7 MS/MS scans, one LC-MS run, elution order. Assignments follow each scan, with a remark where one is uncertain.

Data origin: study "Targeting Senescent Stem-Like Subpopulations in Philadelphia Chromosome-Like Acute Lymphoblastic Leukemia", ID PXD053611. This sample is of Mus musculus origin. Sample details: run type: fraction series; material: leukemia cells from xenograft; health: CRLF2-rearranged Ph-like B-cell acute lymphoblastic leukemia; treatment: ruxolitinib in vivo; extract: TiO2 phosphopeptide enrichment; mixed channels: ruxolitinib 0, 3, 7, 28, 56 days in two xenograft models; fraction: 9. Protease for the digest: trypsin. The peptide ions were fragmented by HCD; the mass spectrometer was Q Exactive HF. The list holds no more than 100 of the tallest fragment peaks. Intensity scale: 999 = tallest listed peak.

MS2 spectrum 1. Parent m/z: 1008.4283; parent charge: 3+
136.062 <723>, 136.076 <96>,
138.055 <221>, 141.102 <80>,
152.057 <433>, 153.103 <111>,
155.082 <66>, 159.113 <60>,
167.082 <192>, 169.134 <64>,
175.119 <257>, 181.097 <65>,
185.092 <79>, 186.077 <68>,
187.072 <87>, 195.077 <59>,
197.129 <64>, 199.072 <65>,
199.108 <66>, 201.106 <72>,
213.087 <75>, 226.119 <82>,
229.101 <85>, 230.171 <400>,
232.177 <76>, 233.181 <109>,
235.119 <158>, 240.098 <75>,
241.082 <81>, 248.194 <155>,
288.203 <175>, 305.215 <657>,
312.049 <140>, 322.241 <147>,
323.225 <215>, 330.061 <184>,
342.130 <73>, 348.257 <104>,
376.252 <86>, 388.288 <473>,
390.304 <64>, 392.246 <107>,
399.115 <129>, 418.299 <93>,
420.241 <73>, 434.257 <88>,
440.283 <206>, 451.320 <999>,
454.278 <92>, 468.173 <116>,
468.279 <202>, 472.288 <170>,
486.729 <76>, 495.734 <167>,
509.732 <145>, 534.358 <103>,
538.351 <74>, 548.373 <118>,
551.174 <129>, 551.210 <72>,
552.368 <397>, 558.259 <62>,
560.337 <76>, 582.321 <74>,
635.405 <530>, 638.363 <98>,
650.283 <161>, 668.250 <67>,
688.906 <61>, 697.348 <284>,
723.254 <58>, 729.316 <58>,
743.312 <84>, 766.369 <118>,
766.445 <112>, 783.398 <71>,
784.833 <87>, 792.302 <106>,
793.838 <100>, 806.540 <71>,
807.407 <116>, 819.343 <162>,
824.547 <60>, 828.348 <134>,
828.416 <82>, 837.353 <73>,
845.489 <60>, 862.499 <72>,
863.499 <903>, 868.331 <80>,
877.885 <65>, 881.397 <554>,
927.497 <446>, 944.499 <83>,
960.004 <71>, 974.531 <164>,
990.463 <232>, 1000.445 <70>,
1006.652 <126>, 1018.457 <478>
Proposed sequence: [TMTpro]-YGGDS[Phospho]DHPS[Phospho]DGETSVQPMM[Oxidation]TK[TMTpro] (moderate) or [TMTpro]-YGGDS[Phospho]DHPSDGETS[Phospho]VQPMM[Oxidation]TK[TMTpro] (very weak) or [TMTpro]-YGGDS[Phospho]DHPSDGET[Phospho]SVQPMM[Oxidation]TK[TMTpro] (very weak)
Localization is not certain.
Annotated peaks, assuming the first: {"136.08": "imm Y", "305.22": "intact tag", "440.28": "a1", "451.32": "y1", "468.28": "b1", "509.73": "b7-H3PO4++", "534.36": "y2-H2O", "552.37": "y2", "558.26": "b8-H3PO4++", "582.32": "b3", "635.41": "y3-CH4SO", "697.35": "b4", "766.37": "b5-H3PO4", "766.45": "y4-CH4SO", "792.30": "b12-H3PO4++", "863.50": "y5-CH4SO", "881.40": "b6-H3PO4", "927.50": "y5", "1018.46": "b7-H3PO4"}

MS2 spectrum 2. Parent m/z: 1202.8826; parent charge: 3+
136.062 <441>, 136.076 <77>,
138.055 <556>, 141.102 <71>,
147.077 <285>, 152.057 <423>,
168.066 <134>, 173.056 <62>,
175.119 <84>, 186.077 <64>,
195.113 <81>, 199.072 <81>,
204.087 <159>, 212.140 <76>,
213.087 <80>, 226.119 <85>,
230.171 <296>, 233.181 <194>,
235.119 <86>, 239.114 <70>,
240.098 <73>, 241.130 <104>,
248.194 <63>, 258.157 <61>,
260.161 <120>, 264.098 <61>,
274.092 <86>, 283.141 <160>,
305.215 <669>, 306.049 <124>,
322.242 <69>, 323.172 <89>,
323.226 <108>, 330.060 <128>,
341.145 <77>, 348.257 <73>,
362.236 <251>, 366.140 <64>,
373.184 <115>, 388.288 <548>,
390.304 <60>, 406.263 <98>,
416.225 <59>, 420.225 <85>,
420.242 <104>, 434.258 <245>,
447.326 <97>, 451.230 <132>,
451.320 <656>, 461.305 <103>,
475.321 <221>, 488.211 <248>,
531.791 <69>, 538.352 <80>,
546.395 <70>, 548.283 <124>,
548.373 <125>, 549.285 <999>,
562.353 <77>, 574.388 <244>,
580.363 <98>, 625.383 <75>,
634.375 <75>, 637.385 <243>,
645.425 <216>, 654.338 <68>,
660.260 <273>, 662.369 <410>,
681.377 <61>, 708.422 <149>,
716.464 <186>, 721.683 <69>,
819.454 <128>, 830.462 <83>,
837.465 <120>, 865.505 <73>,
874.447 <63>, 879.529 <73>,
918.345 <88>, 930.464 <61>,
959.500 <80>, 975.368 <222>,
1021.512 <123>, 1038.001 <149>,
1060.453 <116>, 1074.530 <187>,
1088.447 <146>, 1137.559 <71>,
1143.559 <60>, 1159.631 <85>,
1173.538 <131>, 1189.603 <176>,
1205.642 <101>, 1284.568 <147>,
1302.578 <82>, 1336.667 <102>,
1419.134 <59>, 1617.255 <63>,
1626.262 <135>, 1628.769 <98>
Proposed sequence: [TMTpro]-GLVAAYS[Phospho]GESDS[Phospho]EEEQERGGPEREEK[TMTpro] (moderate) or [TMTpro]-GLVAAYSGES[Phospho]DS[Phospho]EEEQERGGPEREEK[TMTpro] (very weak)
Localization is not certain.
Annotated peaks, assuming the first: {"136.08": "imm Y", "305.22": "intact tag", "362.24": "b1", "447.33": "a2", "451.32": "y1", "475.32": "b2", "546.40": "a3", "562.35": "y2-H2O", "574.39": "b3", "580.36": "y2", "645.43": "b4", "681.38": "y9++", "716.46": "b5", "865.51": "y4", "874.45": "y12++", "879.53": "b6", "930.46": "y13-NH3++", "1038.00": "y15-H3PO4++", "1205.64": "y8", "1336.67": "b11-H3PO4"}

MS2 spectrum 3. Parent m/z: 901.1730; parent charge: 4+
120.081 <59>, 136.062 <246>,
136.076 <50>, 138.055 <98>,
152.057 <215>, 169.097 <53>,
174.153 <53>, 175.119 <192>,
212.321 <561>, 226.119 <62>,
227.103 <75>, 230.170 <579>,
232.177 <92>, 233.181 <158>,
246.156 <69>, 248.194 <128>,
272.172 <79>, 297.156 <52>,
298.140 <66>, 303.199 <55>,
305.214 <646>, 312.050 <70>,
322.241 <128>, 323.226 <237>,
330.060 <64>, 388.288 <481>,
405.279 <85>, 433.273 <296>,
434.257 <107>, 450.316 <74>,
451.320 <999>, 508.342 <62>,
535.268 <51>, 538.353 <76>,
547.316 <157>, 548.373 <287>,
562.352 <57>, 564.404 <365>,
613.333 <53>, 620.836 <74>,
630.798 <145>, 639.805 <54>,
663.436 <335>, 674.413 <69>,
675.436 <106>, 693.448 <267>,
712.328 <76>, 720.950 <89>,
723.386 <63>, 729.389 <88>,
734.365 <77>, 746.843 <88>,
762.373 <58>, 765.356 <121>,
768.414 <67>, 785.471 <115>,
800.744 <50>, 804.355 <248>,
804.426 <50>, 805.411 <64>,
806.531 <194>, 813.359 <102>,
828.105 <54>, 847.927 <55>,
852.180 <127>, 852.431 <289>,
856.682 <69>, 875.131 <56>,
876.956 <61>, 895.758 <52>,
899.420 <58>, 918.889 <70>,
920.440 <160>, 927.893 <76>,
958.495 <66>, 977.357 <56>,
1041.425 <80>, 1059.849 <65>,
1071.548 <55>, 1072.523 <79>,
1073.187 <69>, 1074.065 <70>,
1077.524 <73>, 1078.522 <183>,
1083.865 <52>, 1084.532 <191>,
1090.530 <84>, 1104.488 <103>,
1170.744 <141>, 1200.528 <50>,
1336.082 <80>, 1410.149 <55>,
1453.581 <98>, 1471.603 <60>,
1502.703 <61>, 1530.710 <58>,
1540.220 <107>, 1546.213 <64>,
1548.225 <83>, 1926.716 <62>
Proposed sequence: [TMTpro]-QNGSNDS[Phospho]DRYS[Phospho]DNDEDSK[TMTpro]IELK[TMTpro] (weak) or [TMTpro]-QNGSNDS[Phospho]DRY[Phospho]SDNDEDSK[TMTpro]IELK[TMTpro] (very weak) or [TMTpro]-QNGSNDSDRY[Phospho]S[Phospho]DNDEDSK[TMTpro]IELK[TMTpro] (very weak) or [TMTpro]-QNGSNDS[Phospho]DRYSDNDEDS[Phospho]K[TMTpro]IELK[TMTpro] (very weak)
Localization is not certain.
Annotated peaks, assuming the first: {"136.08": "imm Y", "305.21": "intact tag", "405.28": "a1", "433.27": "b1", "451.32": "y1", "547.32": "b2", "564.40": "y2", "630.80": "b9-H3PO4++", "663.44": "y6++", "675.44": "y3-H2O", "693.45": "y3", "712.33": "b10-H3PO4++", "720.95": "y7++", "785.47": "y8++", "800.74": "y14+++", "805.41": "b5", "806.53": "y4", "920.44": "b6", "1104.49": "b8-H3PO4"}

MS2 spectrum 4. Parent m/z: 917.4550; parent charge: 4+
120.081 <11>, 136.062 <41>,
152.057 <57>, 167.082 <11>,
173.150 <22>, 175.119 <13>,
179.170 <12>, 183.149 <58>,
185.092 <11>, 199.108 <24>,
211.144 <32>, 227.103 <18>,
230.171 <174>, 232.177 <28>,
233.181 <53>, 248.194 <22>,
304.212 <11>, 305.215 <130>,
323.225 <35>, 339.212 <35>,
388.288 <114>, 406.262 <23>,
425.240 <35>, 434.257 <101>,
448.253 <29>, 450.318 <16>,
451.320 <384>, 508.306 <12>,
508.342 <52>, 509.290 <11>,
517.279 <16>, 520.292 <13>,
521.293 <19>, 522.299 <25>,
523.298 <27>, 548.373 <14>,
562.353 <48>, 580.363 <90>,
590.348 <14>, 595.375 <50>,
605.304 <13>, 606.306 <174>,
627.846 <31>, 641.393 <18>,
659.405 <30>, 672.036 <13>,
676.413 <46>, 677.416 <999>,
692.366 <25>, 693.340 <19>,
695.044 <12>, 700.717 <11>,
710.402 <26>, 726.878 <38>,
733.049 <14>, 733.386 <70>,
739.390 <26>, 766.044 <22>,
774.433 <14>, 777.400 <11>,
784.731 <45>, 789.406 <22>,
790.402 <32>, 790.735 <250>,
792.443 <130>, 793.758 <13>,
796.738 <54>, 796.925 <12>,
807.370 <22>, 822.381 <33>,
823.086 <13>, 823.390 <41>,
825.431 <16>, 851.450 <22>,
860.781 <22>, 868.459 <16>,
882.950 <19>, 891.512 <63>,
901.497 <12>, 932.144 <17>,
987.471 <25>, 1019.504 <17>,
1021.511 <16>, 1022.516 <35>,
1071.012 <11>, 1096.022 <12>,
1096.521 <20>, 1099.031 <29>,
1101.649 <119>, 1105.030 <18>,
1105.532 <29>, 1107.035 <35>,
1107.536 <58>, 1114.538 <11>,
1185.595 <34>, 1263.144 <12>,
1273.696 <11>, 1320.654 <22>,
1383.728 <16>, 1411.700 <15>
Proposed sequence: [TMTpro]-EGDSEK[TMTpro]ES[Phospho]EK[TMTpro]S[Phospho]DGDPIVDPEK[TMTpro] (very strong)
Annotated peaks: {"183.15": "internal PI-CO", "199.11": "internal PE-CO", "211.14": "internal PI", "227.10": "internal PE", "305.22": "intact tag", "339.21": "y3++", "406.26": "a1", "425.24": "internal DPIV", "434.26": "b1", "451.32": "y1", "562.35": "y2-H2O", "580.36": "y2", "606.31": "b3", "627.85": "b6++", "659.41": "y3-H2O", "677.42": "y3", "692.37": "b7++", "693.34": "b4", "726.88": "b8-H3PO4++", "774.43": "y4-H2O", "792.44": "y4", "822.38": "b5", "891.51": "y5", "1101.65": "y7", "1273.70": "y9", "1383.73": "b7"}

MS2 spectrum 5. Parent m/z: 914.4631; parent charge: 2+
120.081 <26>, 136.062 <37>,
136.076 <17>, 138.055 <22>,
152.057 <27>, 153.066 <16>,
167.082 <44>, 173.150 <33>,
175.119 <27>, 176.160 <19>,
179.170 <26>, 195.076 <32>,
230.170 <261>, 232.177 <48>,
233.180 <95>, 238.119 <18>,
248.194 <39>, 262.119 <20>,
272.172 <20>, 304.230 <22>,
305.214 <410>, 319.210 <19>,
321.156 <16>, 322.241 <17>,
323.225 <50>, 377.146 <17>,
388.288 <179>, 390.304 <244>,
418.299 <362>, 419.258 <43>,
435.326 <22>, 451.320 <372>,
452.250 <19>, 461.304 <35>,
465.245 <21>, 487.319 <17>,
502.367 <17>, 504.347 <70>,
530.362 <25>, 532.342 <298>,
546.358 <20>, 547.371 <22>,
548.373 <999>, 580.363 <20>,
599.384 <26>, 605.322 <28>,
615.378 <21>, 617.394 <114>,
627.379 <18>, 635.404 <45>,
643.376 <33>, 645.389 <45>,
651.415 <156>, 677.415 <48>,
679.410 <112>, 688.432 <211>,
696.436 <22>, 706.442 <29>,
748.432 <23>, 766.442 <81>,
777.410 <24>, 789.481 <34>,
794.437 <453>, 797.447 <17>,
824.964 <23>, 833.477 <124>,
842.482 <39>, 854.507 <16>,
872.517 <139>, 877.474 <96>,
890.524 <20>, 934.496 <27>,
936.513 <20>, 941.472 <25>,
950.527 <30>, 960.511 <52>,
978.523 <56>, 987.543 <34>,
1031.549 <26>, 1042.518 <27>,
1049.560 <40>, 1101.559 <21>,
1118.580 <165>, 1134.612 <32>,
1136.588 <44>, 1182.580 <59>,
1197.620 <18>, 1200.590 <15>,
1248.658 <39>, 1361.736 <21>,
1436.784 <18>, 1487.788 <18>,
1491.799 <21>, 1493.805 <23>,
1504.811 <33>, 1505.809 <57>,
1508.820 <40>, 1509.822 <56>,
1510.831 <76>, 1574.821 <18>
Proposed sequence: [TMTpro]-LNFDM[Oxidation]TAS[Phospho]PK[TMTpro] (moderate) or [TMTpro]-LNFDM[Oxidation]T[Phospho]ASPK[TMTpro] (very weak)
Localization is not certain.
Annotated peaks, assuming the first: {"120.08": "imm F", "262.12": "internal NF", "305.21": "intact tag", "377.15": "internal NFD", "390.30": "a1", "418.30": "b1", "451.32": "y1", "504.35": "a2", "530.36": "y2-H2O", "532.34": "b2", "548.37": "y2", "617.39": "y3-H3PO4", "651.42": "a3", "679.41": "b3", "688.43": "y4-H3PO4", "766.44": "a4", "777.41": "b4-NH3", "789.48": "y5-H3PO4", "794.44": "b4", "877.47": "b5-CH4SO", "936.51": "y6-H3PO4", "941.47": "b5", "978.52": "b6-CH4SO", "1042.52": "b6", "1049.56": "b7-CH4SO", "1182.58": "b8-H3PO4"}

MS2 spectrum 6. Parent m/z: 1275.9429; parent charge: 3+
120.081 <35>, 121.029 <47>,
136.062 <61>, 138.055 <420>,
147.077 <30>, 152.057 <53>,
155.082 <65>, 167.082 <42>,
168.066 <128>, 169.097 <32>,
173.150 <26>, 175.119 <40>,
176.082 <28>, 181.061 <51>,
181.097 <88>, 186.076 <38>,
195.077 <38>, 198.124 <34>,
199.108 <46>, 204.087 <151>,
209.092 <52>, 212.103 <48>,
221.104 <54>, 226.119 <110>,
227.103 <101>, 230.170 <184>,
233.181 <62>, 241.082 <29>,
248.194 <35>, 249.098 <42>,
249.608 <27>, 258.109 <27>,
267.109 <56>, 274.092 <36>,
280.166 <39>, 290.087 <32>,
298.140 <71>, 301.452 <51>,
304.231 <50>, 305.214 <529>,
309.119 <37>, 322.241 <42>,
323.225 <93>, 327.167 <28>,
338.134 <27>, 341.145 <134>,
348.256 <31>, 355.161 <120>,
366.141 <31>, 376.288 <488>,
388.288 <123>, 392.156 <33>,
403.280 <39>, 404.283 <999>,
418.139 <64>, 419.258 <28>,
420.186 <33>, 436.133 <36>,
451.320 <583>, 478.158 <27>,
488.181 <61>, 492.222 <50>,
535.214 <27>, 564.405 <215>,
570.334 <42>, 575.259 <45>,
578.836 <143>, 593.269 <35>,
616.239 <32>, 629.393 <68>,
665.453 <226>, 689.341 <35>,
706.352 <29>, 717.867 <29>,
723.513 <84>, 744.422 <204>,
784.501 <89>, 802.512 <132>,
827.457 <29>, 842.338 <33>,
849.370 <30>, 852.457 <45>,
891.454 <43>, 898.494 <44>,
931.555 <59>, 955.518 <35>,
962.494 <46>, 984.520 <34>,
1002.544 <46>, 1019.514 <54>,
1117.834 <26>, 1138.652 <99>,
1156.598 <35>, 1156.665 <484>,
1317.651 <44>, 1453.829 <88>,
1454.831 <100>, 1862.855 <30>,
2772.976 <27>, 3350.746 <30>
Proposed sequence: [+304.2071]-VPQDM[+15.9949]AGPEALS[+79.9663]PNM[+15.9949]C[+58.0055]QEPTVPQEHTLK[+304.2071] (strong)
Annotated peaks: {"155.08": "internal GP", "181.10": "internal PT-H2O", "198.12": "internal PQ-CO", "199.11": "internal PT", "209.09": "internal PE-H2O", "212.10": "internal PN", "226.12": "internal PQ", "227.10": "internal PE", "249.10": "internal EH-H2O", "258.11": "internal QE", "267.11": "internal EH", "298.14": "internal PEA", "305.21": "intact tag", "341.15": "internal PQD", "355.16": "internal QEP", "376.29": "a1", "404.28": "b1", "451.32": "y1", "488.18": "internal PQDM[+15.9949]", "492.22": "internal PQEH", "564.41": "y2", "578.84": "y7++", "593.27": "internal PQEHT", "616.24": "internal PQDM[+15.9949]AG", "629.39": "b3", "665.45": "y3", "706.35": "internal PQEHTL", "744.42": "b4", "784.50": "y4-H2O", "802.51": "y4", "827.46": "b5-CH4SO", "891.45": "b5", "898.49": "b6-CH4SO", "931.56": "y5", "955.52": "b7-CH4SO", "962.49": "b6", "1019.51": "b7", "1138.65": "y7-H2O", "1156.67": "y7", "1453.83": "y10", "1454.83": "y10 isotope"}

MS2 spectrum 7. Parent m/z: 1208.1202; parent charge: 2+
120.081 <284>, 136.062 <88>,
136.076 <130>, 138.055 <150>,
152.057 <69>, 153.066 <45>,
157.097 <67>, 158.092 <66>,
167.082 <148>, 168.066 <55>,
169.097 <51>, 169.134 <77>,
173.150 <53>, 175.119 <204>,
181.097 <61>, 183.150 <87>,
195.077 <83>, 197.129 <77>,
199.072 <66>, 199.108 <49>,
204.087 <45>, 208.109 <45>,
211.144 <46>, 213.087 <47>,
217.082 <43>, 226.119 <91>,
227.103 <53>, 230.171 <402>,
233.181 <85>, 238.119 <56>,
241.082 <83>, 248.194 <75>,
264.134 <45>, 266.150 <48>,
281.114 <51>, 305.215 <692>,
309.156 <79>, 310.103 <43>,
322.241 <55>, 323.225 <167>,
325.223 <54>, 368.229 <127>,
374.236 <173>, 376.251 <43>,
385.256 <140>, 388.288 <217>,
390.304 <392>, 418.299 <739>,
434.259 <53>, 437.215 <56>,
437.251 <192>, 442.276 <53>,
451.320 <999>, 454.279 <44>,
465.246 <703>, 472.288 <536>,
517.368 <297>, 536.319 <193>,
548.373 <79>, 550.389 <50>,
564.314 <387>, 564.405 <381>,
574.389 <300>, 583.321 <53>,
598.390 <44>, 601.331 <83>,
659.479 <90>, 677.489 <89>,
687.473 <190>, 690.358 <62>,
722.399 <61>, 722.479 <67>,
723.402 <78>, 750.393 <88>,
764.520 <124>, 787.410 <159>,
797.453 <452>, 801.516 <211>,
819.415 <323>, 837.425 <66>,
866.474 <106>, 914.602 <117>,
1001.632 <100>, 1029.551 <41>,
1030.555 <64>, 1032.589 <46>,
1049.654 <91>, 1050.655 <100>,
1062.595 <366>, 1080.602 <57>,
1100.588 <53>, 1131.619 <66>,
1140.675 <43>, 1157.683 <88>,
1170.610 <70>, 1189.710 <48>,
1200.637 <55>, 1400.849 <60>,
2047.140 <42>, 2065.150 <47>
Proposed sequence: [TMTpro]-LVGLNLSSS[Phospho]PVS[Phospho]PVESPLR (moderate) or [TMTpro]-LVGLNLSS[Phospho]SPVS[Phospho]PVESPLR (very weak)
Localization is not certain.
Annotated peaks, assuming the first: {"158.09": "y1-NH3", "175.12": "y1", "305.22": "intact tag", "368.23": "y3-NH3", "385.26": "y3", "390.30": "a1", "418.30": "b1", "454.28": "y4-H2O", "472.29": "y4", "517.37": "b2", "574.39": "b3", "583.32": "y5-H2O", "601.33": "y5", "659.48": "a4", "687.47": "b4", "797.45": "y7", "801.52": "b5", "866.47": "y8-H3PO4", "914.60": "b6", "1001.63": "b7", "1062.60": "y10-H3PO4", "1157.68": "b9-H3PO4"}